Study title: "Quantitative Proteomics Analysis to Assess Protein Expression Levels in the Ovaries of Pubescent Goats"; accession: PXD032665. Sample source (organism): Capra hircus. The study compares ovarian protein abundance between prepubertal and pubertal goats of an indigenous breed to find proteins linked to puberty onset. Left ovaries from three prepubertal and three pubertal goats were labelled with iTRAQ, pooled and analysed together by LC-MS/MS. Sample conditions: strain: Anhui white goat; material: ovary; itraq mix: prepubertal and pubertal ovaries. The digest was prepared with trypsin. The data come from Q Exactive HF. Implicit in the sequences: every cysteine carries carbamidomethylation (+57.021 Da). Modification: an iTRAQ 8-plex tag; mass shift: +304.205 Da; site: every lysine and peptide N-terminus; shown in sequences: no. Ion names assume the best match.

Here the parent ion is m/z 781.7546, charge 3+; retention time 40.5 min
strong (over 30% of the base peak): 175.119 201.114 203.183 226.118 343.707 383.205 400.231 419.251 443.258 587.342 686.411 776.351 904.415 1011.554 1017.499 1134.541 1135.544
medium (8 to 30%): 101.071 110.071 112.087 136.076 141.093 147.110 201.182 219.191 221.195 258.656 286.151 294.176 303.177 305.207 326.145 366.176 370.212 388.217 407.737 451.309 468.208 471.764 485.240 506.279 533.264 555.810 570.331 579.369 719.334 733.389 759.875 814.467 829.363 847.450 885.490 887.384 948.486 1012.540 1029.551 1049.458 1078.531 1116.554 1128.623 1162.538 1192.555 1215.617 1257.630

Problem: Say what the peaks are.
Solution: y1 = 175.119; b1 = 419.251; y7 = 776.351; b4 = 686.411; b3 = 587.342; b8-H2O = 1011.554; y8 = 904.415; y9 = 1017.499; b5 = 814.467; y10 = 1116.554; immonium Q = 101.071; immonium R-NH3 = 112.087; y11 = 1215.617; y2-NH3 = 286.151; b8 = 1029.551; y6 = 719.334; b9 = 1128.623; b8-NH3 = 1012.540; y4 = 533.264; y8-NH3 = 887.384; y2 = 303.177; b6 = 885.490

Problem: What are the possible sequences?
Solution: NPAVQAGSVVVLQGGEETQR (prob. 0.99)

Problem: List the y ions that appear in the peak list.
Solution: y1, y2, y4, y6, y7, y8, y9, y10 and y11.

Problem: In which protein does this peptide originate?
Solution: Xaa-Pro dipeptidase (PEPD, A0A452ES46), residues 37 to 56.

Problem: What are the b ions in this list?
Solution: b1, b3, b4, b5, b6, b8 and b9.

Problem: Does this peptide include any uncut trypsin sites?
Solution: No missed cleavages.